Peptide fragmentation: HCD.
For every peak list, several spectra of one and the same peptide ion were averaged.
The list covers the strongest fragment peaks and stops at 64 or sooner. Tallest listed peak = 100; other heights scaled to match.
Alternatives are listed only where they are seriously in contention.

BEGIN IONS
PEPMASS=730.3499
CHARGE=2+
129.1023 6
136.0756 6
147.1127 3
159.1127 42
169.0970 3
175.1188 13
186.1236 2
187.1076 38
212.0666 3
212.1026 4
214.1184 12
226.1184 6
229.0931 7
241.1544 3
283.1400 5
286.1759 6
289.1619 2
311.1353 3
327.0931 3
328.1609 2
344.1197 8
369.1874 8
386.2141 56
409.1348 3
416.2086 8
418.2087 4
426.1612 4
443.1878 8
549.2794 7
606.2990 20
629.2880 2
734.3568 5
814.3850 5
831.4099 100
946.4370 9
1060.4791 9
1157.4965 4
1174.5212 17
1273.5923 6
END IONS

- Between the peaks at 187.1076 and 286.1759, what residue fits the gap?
  Delta = 99.0683; match: valine (V) (residue mass 99.0684).

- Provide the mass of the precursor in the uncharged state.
  First m/z − 1.00728, then × 2: 1458.685 Da.

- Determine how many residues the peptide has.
  13 amino acid residues.

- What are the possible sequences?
  SVVNNDPQGYPNR
Reliability: 0.99
Other contenders: n/a

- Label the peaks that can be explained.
  y_1 175.12
y_2 289.16
y_3 386.21
y_4 549.28
y_5 606.30
y_6 734.36
y_7 831.41
y_7(2+) 416.21
y_8 946.44
y_9 1060.48
y_10 1174.52
y_11 1273.59
b_2 187.11
b_3 286.18
b_6 629.29
y_3-17 369.19
y_7-17 814.39
y_10-17 1157.50
b_2-18 169.10
a_2 159.11
VN-28 internal 186.12
PN internal 212.10
VN internal 214.12
PQ internal 226.12
NN internal 229.09
PQG internal 283.14
VNN internal 328.16
NND internal 344.12
VNND internal 443.19
Imm-Y 136.08

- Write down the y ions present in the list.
  y1, y2, y3, y4, y5, y6, y7, y8, y9, y10 and y11.